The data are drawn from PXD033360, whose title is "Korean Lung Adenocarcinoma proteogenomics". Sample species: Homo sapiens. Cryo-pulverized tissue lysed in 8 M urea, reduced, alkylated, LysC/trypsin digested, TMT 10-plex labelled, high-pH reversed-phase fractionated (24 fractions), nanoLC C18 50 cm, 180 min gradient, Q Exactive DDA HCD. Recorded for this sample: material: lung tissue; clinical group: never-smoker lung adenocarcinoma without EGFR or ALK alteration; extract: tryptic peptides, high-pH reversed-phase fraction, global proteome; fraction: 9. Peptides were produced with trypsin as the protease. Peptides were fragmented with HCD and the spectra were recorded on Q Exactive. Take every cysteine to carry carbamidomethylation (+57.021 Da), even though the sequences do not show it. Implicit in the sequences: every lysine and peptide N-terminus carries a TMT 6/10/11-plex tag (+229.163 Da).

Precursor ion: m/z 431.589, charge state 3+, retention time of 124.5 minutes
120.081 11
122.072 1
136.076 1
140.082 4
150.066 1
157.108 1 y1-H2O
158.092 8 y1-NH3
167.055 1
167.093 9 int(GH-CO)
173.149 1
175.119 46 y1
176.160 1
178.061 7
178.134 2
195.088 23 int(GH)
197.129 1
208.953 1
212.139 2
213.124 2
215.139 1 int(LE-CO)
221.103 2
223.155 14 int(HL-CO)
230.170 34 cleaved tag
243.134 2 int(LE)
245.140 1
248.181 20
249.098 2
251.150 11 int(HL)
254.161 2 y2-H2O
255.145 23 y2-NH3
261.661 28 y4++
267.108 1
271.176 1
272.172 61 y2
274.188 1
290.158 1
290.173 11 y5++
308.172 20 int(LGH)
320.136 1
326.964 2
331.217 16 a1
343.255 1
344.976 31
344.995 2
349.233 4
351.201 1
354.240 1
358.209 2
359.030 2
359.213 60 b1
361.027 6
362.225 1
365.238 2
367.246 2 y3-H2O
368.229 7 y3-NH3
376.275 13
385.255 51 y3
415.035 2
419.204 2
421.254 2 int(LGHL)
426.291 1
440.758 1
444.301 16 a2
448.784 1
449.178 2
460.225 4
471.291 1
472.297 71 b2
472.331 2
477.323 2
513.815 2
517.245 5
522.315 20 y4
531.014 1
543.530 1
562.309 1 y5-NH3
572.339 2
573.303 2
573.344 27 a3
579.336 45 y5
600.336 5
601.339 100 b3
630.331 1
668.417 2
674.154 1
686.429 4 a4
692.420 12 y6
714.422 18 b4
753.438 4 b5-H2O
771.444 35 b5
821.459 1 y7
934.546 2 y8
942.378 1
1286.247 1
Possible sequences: {"ELELGHLPR": "99%"}
PTMs: only the fixed ones
Molecular formula: C55[13C]4H98N15[15N]O16
Cleavages seen: 8 of 8
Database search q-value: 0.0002
Species: Homo sapiens
Neutral mass: 1291.745 Da